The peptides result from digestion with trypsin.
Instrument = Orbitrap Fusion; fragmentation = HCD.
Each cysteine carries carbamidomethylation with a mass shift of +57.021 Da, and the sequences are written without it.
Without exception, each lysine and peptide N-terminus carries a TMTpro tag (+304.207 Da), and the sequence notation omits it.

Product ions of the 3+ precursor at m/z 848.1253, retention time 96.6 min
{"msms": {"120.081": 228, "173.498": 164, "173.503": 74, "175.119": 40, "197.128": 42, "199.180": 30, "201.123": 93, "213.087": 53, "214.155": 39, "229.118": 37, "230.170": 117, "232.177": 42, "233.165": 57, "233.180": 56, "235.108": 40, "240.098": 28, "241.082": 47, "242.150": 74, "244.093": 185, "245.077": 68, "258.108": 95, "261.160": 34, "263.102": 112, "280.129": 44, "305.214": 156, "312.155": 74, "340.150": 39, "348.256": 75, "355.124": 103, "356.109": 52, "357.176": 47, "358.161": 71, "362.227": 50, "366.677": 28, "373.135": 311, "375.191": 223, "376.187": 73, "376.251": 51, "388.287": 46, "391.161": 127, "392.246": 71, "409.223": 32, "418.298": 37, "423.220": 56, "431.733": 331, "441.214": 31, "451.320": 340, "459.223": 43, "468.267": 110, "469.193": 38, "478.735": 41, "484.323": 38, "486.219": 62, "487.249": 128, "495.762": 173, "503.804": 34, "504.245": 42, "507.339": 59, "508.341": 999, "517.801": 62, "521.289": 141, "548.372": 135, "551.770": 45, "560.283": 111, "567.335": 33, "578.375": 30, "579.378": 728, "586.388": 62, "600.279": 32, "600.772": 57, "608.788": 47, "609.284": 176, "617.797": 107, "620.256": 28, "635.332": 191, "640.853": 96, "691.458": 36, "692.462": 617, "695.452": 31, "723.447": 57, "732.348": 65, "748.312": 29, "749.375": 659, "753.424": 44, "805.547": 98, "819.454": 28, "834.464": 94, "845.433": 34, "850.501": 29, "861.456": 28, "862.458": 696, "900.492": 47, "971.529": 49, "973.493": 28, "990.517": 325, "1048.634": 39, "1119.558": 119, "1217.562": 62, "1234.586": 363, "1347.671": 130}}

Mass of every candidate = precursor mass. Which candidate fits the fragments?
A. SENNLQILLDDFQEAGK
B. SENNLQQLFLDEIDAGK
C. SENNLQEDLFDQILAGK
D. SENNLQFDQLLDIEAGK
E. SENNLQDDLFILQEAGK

It's C: SENNLQEDLFDQILAGK.

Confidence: very high
Identified fragments: 120.081 is immonium F, 201.123 is internal DL-28, 214.155 is internal LQ-28, 229.118 is internal DL, 233.165 is internal LF-28, 235.108 is internal FD-28, 240.098 is internal QE-18, 242.150 is internal LQ, 244.093 is internal EN, 245.077 is internal ED, 258.108 is internal QE, 261.160 is internal LF, 263.102 is internal FD, 305.214 is intact tag, 340.150 is internal EDL-18, 355.124 is internal QED-18, 357.176 is internal DQI, 358.161 is internal EDL, 373.135 is internal QED, 376.187 is internal DLF, 391.161 is internal FDQ, 392.246 is b1, 451.320 is y1, 486.219 is internal LQED, 504.245 is internal LFDQ, 508.341 is y2, 521.289 is b2, 579.378 is y3, 635.332 is b3, 692.462 is y4, 732.348 is b4-17, 749.375 is b4, 805.547 is y5, 834.464 is a5, 845.433 is b5-17, 862.458 is b5, 973.493 is b6-17, 990.517 is b6, 1048.634 is y7, 1119.558 is b7, 1217.562 is b8-17, 1234.586 is b8, 1347.671 is b9